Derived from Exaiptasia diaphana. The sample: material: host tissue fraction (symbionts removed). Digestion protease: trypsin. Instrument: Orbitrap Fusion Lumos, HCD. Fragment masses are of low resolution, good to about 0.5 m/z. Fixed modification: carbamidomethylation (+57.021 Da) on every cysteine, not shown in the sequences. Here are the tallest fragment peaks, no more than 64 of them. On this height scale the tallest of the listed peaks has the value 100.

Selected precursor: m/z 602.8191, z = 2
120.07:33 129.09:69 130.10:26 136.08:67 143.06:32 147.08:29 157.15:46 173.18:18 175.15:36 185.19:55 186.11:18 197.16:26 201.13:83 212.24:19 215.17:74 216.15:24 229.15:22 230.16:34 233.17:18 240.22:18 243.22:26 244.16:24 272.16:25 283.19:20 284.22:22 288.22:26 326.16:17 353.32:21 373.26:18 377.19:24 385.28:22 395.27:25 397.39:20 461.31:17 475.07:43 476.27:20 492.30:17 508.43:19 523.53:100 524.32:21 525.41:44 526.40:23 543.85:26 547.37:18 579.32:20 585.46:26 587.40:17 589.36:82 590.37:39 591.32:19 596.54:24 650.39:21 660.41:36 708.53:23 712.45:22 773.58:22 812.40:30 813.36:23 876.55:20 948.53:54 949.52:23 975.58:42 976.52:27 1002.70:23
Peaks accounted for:
  147.08 y1
  395.27 y3
  492.30 y4
  589.36 y5
  660.41 y6
  773.58 y7
  243.22 b2
  712.45 b7
  129.09 y1-H2O
  377.19 y3-H2O
  326.16 b3-H2O
  215.17 a2
  590.37 y5 isotope
Possible identities:
#1 EITSLAPPTM[Oxidation]K at M+1 - probable
Modifications: oxidation on M10; Calculated monoisotopic mass: 1202.6217 Da; Explained intensity: 24%; Residues the ladder does not order: E1-I2, T3-S4, T9-M10